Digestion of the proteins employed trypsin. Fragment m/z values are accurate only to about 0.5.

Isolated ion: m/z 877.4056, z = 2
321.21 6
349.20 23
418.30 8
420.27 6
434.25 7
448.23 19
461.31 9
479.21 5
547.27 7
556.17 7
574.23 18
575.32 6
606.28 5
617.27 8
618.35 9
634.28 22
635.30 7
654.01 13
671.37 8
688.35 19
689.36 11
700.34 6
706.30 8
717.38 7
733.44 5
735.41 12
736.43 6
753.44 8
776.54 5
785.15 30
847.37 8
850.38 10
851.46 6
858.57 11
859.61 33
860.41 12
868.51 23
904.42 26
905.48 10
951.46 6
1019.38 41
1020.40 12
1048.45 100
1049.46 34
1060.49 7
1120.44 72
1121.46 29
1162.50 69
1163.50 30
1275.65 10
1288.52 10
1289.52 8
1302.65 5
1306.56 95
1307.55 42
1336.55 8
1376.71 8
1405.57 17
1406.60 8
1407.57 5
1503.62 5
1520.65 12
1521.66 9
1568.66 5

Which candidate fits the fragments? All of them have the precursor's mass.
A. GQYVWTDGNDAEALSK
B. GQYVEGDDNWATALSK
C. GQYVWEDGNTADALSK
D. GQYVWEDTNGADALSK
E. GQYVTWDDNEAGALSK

Candidate A.

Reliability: 99%
Assigned peaks: a3+ at 321.21 | b3+ at 349.20 | y4+ at 418.30 | a4+ at 420.27 | b4+ at 448.23 | y5+ at 547.27 | a5+ at 606.28 | b5-NH3+ at 617.27 | y6+ at 618.35 | b5+ at 634.28 | b5+ isotope at 635.30 | y12++ at 654.01 | b6-H2O+ at 717.38 | y7+ at 733.44 | b6+ at 735.41 | b6+ isotope at 736.43 | y14++ at 785.15 | y8+ at 847.37 | b7+ at 850.38 | b7+ isotope at 851.46 | parent-H2O++ at 868.51 | y9+ at 904.42 | y9+ isotope at 905.48 | y10+ at 1019.38 | y10+ isotope at 1020.40 | y11+ at 1120.44 | y11+ isotope at 1121.46 | y12-H2O+ at 1288.52 | y12+ at 1306.56 | y12+ isotope at 1307.55 | b12+ at 1336.55 | y13+ at 1405.57 | y13+ isotope at 1406.60 | b13+ at 1407.57 | b14-NH3+ at 1503.62 | b14+ at 1520.65 | b14+ isotope at 1521.66 | y14+ at 1568.66